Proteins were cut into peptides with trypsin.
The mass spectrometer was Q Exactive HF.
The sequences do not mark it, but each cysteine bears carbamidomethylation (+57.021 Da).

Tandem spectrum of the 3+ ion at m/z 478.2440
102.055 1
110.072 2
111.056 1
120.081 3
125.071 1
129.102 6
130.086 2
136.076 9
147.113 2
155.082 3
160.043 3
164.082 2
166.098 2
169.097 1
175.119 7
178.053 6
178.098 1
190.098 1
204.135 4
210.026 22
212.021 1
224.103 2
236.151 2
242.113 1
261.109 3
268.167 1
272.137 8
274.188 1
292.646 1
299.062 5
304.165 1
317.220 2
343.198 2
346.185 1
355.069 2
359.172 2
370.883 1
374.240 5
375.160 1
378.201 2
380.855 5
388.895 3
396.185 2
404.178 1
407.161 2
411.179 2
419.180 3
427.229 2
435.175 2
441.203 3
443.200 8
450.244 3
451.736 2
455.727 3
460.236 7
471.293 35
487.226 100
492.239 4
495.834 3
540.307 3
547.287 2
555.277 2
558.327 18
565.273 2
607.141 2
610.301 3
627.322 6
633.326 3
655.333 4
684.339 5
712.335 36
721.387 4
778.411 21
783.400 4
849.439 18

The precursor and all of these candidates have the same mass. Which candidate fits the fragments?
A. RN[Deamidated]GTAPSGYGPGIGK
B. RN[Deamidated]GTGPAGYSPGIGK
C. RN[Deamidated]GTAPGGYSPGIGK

B. Per candidate, the matched b and y ions number 8 for A, 14 for B and 11 for C.

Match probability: 99%
Ions assigned:
y1-H2O: 129.102
y1-NH3: 130.086
Y immonium: 136.076
y1: 147.113
int. GP: 155.082
int. PA: 169.097
y2: 204.135
int. SPG-H2O: 224.103
y5 2+: 236.151
int. SPG: 242.113
int. PGI: 268.167
b2: 272.137
b6 2+: 292.646
y3: 317.220
y4: 374.240
y5: 471.293
b5: 487.226
y6-H2O: 540.307
y6: 558.327
a8: 684.339
b8: 712.335
y7: 721.387
y8: 778.411
y9: 849.439